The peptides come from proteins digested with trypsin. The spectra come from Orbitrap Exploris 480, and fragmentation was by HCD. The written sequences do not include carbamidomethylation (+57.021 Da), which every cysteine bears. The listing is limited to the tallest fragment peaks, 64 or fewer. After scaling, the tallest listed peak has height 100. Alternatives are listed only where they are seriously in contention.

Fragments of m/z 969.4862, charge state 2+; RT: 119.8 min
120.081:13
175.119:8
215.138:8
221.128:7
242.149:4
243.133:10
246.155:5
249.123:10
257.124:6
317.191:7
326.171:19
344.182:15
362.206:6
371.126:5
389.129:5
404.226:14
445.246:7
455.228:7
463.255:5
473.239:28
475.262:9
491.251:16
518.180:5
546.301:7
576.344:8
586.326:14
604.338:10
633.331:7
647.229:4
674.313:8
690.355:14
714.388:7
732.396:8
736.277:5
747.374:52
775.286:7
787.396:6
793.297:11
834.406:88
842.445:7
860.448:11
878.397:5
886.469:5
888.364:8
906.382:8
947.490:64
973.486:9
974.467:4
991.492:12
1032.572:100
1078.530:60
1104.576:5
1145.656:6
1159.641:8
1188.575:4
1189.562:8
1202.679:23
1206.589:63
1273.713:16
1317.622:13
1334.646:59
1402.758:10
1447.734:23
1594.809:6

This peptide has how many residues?
Residues: 19.

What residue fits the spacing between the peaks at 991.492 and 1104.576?
The gap is 113.084, which matches leucine or isoleucine (L/I), residue mass 113.084.

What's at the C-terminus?
Arginine, symbol R.

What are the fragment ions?
| m/z | ion |
|---|---|
| 120.081 | imm F |
| 175.119 | y1 |
| 215.138 | a2 |
| 221.128 | int. TF-CO |
| 242.149 | int. LQ |
| 243.133 | b2 |
| 246.155 | y2 |
| 249.123 | int. TF |
| 257.124 | int. QQ |
| 317.191 | y3 |
| 326.171 | b3-H2O |
| 344.182 | b3 |
| 362.206 | int. LTF |
| 404.226 | y4 |
| 463.255 | a4 |
| 473.239 | b4-H2O |
| 475.262 | y5 |
| 491.251 | b4 |
| 546.301 | y6 |
| 576.344 | a5 |
| 586.326 | b5-H2O |
| 604.338 | b5 |
| 633.331 | y7 |
| 690.355 | y8 |
| 714.388 | b6-H2O |
| 732.396 | b6 |
| 747.374 | y9 |
| 834.406 | y10 |
| 842.445 | b7-H2O |
| 860.448 | b7 |
| 947.490 | y11 |
| 973.486 | b8-H2O |
| 974.467 | b8-NH3 |
| 991.492 | b8 |
| 1078.530 | y12 |
| 1104.576 | b9 |
| 1188.575 | y13-H2O |
| 1189.562 | y13-NH3 |
| 1206.589 | y13 |
| 1317.622 | y14-NH3 |
| 1334.646 | y14 |
| 1447.734 | y15 |
| 1594.809 | y16 |

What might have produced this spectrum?
#1 ELTFLQQMLSGGSAASAAR, confident

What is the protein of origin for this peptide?
Outer membrane protein (RL1635, Q1MIT0, Rhizobium johnstonii), residues 141 to 159 (shared; other genes: 7).

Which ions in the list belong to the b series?
b2, b3, b4, b5, b6, b7, b8 and b9.

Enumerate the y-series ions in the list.
y1, y2, y3, y4, y5, y6, y7, y8, y9, y10, y11, y12, y13, y14, y15 and y16.

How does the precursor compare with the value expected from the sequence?
Taking 969.4911 as the calculated m/z, the error equals -5.1 ppm.